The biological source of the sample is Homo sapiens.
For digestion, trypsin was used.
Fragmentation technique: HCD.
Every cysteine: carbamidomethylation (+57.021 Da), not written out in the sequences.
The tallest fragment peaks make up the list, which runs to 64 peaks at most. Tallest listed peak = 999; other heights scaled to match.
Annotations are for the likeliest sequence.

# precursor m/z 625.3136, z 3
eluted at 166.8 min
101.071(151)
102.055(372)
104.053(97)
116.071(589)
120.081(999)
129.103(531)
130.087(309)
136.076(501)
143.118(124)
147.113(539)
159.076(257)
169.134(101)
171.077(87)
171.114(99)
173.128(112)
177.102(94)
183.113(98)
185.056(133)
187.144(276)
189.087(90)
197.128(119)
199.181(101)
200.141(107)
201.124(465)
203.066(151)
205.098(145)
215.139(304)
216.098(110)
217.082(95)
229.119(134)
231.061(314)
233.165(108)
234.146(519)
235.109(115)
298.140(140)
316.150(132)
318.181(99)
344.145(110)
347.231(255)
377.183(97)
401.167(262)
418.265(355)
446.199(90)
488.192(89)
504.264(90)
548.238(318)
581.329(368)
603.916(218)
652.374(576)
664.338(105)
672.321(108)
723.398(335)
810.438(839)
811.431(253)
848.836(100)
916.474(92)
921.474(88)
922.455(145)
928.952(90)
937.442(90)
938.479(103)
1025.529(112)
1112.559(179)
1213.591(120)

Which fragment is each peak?
y(1) = 147.113, y(2) = 234.146, y(3) = 347.231, y(4) = 418.265, y(5) = 581.329, y(6) = 652.374, y(7) = 723.398, y(8) = 810.438, y(10) = 1025.529, y(11) = 1112.559, y(12) = 1213.591, b(2) = 231.061, b(3) = 344.145, b(4) = 401.167, b(5) = 548.238, y(1)-H2O = 129.103, y(1)-NH3 = 130.087, y(4)-NH3++ = 201.124, y(9)-NH3 = 921.474, y(10)-H2O++ = 504.264, a(2) = 203.066, a(3) = 316.150, int(LG-CO) = 143.118, int(SA) = 159.076, int(TS-H2O) = 171.077, int(LG) = 171.114, int(GF-CO) = 177.102, int(IT-CO) = 187.144, int(TS) = 189.087, int(IT-H2O) = 197.128, int(GF) = 205.098, int(IT) = 215.139, int(SQ) = 216.098, int(DL) = 229.119, int(AY) = 235.109, int(LGF) = 318.181, int(AAYA) = 377.183, immonium Q = 101.071, immonium F = 120.081, immonium Y = 136.076

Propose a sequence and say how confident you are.
DDLGFITSSQSAAYAISK
Match probability: 99%

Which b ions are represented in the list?
b2, b3, b4 and b5.

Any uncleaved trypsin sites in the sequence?
No missed cleavages.